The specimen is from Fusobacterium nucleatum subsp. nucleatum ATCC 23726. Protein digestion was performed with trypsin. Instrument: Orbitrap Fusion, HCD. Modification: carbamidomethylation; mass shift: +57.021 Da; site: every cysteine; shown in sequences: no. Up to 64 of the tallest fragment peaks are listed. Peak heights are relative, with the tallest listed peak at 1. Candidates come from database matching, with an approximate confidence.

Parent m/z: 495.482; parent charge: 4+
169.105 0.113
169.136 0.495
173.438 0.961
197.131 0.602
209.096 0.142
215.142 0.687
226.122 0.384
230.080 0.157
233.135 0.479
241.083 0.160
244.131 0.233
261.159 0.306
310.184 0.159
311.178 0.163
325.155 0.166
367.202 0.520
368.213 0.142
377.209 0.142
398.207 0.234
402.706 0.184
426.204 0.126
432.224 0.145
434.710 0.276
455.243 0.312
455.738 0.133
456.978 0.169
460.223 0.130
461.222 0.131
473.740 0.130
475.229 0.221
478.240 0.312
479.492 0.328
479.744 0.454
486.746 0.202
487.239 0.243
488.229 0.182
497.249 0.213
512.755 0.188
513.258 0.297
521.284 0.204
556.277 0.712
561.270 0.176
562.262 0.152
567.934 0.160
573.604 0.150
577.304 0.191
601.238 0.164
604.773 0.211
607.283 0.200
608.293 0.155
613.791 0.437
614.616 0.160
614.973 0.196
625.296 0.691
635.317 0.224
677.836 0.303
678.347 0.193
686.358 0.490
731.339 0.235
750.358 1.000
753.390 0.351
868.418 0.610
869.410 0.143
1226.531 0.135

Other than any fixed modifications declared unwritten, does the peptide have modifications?
Yes, the peptide has oxidation on M1.

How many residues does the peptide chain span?
It contains 17 residues.

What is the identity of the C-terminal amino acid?
K = lysine.

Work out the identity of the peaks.
310.184 (y2+ +YK), 367.202 (y3+ +G), 625.296 (y5+ +EE), 753.390 (y6+ +K), 868.418 (y7+ +D), 434.710 (y7++), 512.755 (y9++ +GV), 556.277 (y10++ +S), 613.791 (y11++ +D), 677.836 (y12++ +K), 573.604 (y15+++ +NSY), 1226.531 (b11+), 478.240 (y4-H2O+), 607.283 (y5-H2O+), 426.204 (y7-NH3++), 475.229 (y8-H2O++), 750.358 (y13-H2O++), 197.131 (b2-CH4SO+), 311.178 (b3-CH4SO+), 398.207 (b4-CH4SO+), 561.270 (b5-CH4SO+), 604.773 (b11-H2O++), 233.135 (a2+), 479.492 (precursor-CH4SO++++), 226.122 (int. SGV-H2O), 244.131 (int. SGV), 479.744 (precursor-CH4SO++++ iso1)

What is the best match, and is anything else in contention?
{"M(ox)INSYKDSGVDKEEGYK": "almost certain"}

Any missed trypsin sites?
The enzyme failed to cut after K6 and K12, giving a count of 2.

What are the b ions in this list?
b11.